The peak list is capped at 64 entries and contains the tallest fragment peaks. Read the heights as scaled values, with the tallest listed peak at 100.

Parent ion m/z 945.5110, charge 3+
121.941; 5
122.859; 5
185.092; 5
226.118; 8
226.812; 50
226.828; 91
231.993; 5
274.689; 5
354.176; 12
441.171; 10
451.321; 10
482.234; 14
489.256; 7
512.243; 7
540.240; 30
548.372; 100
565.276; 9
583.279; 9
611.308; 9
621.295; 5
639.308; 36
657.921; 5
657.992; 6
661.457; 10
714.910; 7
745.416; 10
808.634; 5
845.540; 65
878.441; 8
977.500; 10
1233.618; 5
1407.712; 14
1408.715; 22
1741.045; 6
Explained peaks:
* 451.321 = y1+ +K[+304.2071]
* 548.372 = y2+ +P
* 274.689 = y2++
* 661.457 = y3+ +L
* 845.540 = y5+ +PS
* 441.171 = b4+
* 540.240 = b5+ +V
* 639.308 = b6+ +V
* 878.441 = b9+ +PAA
* 977.500 = b10+ +V
* 489.256 = b10++
* 1407.712 = b14+
* 621.295 = b6-H2O+
* 512.243 = a5+
* 185.092 = PS internal
* 226.118 = PQ internal
* 354.176 = PQQ internal
* 482.234 = PQQQ internal
* 583.279 = PQQQT internal
* 1408.715 = b14+ isotope
Peptide candidates:
1. TDSHVVPAAVSTELPQQQTPSLPK[+304.2071] (prob. 90%)
Calculated mass: 2833.5146 Da | Precursor mass error: -1.2 ppm | Share of listed intensity explained: 64% | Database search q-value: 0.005 | Source protein: Uncharacterized protein (Bd2871, Q6MJB0) | Position in protein: 32-55 | Taxon: Bdellovibrio bacteriovorus | Stretches of unproven order: T1-H4, P7-A9, S11-L14, P15-T19, P20-S21

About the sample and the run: Cleavage enzyme: trypsin. Acquired on Orbitrap Fusion Lumos.